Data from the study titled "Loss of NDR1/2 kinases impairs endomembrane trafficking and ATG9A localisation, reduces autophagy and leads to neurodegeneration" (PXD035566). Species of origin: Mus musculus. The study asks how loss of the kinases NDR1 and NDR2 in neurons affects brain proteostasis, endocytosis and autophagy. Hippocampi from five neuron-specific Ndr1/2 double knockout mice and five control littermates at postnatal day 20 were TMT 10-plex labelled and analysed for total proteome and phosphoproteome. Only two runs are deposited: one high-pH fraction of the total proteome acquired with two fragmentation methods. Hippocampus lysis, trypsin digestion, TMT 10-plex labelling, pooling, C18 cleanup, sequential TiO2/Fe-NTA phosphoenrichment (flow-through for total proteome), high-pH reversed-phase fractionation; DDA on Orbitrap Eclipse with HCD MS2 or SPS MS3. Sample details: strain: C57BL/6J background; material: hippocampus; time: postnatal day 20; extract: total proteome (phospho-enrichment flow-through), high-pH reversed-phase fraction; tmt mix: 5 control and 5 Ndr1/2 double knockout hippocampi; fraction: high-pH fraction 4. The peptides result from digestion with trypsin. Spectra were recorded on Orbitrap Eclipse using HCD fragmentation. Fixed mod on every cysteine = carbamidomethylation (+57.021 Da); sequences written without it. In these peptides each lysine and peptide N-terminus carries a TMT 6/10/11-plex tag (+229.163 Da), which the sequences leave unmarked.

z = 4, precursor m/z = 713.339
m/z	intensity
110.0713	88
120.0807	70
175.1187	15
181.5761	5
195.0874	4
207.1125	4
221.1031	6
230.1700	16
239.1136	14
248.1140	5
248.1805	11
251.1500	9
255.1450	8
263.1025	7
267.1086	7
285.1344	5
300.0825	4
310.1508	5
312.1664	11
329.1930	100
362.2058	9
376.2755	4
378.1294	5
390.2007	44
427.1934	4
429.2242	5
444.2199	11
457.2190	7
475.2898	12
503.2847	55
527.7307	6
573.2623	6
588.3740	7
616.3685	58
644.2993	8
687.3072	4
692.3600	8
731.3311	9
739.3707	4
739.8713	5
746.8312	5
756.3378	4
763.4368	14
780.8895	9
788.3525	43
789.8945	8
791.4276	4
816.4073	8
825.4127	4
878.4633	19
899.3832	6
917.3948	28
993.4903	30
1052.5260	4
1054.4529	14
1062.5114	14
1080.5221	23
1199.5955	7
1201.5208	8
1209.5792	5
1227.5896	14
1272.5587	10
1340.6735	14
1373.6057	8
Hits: {"CLLFDDSFLHTAFHEGSAEDGPR": "confident"}
Modifications: only the fixed ones; Formula: C123[13C]4H185N32[15N]O40S; Bond coverage: 21 of 22; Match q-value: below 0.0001; Measured neutral mass: 2849.327 Da; Residues the ladder does not order: G21-P22
Explained peaks:
175.1187: y1
329.1930: y3
444.2199: y4
573.2623: y5
644.2993: y6
731.3311: y7
788.3525: y8
917.3948: y9
1054.4529: y10
527.7307: y10²⁺
1201.5208: y11
1272.5587: y12
1373.6057: y13
687.3072: y13²⁺
390.2007: b1
503.2847: b2
616.3685: b3
763.4368: b4
878.4633: b5
993.4903: b6
1080.5221: b7
1227.5896: b8
1340.6735: b9
739.3707: b10²⁺
789.8945: b11²⁺
825.4127: b12²⁺
255.1450: y2-NH3
312.1664: y3-NH3
427.1934: y4-NH3
899.3832: y9-H2O
746.8312: y14-H2O²⁺
1062.5114: b7-H2O
1209.5792: b8-H2O
780.8895: b11-H2O²⁺
816.4073: b12-H2O²⁺
362.2058: a1
475.2898: a2
588.3740: a3
1052.5260: a7
1199.5955: a8
221.1031: internal HT-H2O
239.1136: internal HT
251.1500: internal LH
263.1025: internal FD
267.1086: internal HE
285.1344: internal FH
310.1508: internal HTA
378.1294: internal FDD
457.2190: internal HTAF
110.0713: imm. H
120.0807: imm. F
230.1700: intact tag
739.8713: b10²⁺ isotope